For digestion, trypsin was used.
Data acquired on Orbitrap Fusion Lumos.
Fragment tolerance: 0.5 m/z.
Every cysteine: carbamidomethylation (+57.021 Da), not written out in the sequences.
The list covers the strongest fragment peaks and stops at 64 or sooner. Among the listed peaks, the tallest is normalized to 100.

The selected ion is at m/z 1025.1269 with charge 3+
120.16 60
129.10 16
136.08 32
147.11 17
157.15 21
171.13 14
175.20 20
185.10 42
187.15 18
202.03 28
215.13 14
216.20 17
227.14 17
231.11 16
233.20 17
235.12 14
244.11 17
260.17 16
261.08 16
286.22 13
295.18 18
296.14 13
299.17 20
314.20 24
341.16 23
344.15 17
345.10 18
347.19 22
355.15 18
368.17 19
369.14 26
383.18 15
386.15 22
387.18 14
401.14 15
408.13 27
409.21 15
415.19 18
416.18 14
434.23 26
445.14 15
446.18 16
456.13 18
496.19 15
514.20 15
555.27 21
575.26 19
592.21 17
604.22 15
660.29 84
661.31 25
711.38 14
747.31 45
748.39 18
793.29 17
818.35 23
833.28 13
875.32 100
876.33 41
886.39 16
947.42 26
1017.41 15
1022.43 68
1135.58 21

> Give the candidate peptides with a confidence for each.
SNPSPYM[+15.9949]FFMQDNDFTLFGASPESSLK
Certainty: highly likely, 85%
Could also be: SNPSPYMFFM[+15.9949]QDNDFTLFGASPESSLK - less likely, 10%
The peaks do not settle the modification site.

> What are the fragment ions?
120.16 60 Imm-F
129.10 16 y1-H2O
136.08 32 Imm-Y
147.11 17 y1
157.15 21 none
171.13 14 none
175.20 20 none
185.10 42 b2-NH3
187.15 18 none
202.03 28 b2
215.13 14 none
216.20 17 none
227.14 17 none
231.11 16 none
233.20 17 none
235.12 14 none
244.11 17 none
260.17 16 y2
261.08 16 none
286.22 13 none
295.18 18 none
296.14 13 none
299.17 20 b3
314.20 24 none
341.16 23 none
344.15 17 none
345.10 18 none
347.19 22 y3
355.15 18 none
368.17 19 none
369.14 26 b4-NH3
383.18 15 none
386.15 22 b4
387.18 14 none
401.14 15 none
408.13 27 none
409.21 15 none
415.19 18 none
416.18 14 none
434.23 26 y4
445.14 15 none
446.18 16 none
456.13 18 none
496.19 15 none
514.20 15 none
555.27 21 none
575.26 19 none
592.21 17 none
604.22 15 none
660.29 84 y6
661.31 25 y6+i
711.38 14 none
747.31 45 y7
748.39 18 y7+i
793.29 17 b7
818.35 23 y8
833.28 13 none
875.32 100 y9
876.33 41 y9+i
886.39 16 none
947.42 26 none
1017.41 15 b17-H2O^2
1022.43 68 y10
1135.58 21 y11

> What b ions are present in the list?
b2, b3, b4 and b7.

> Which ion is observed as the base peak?
The identity of the m/z 875.32 peak is y9: the last 9 residues (GASPESSLK), charge 1+.

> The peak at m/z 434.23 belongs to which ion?
m/z 434.23 is due to y4, that is, the last 4 residues (SSLK), charge 1+.